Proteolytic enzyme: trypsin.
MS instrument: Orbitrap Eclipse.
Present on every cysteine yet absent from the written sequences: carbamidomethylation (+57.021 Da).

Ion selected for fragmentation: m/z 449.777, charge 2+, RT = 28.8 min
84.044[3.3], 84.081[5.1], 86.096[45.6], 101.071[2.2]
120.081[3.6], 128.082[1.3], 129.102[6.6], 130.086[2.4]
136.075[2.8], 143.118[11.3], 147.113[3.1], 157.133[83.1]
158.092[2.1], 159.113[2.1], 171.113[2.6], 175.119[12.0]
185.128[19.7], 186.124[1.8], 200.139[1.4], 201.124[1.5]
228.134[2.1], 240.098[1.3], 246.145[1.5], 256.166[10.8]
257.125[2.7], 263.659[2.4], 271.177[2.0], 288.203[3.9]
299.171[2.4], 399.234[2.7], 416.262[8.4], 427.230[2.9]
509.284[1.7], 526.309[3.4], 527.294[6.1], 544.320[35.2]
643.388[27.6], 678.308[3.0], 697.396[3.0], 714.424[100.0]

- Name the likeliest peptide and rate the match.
  #1 AIAVQQIR	99%

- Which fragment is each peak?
  y1: 175.119
y2: 288.203
y3: 416.262
y4: 544.320
y5: 643.388
y6: 714.424
b2: 185.128
b3: 256.166
y1-NH3: 158.092
y2-NH3: 271.177
y3-NH3: 399.234
y4-H2O: 526.309
y4-NH3: 527.294
y6-NH3: 697.396
a2: 157.133
int(AV-CO): 143.118
int(AV): 171.113
int(VQ-CO): 200.139
int(VQ): 228.134
int(QQ): 257.125
int(AVQ): 299.171
int(AVQQ): 427.230
imm Q-NH3: 84.044
imm L/I: 86.096
imm Q: 101.071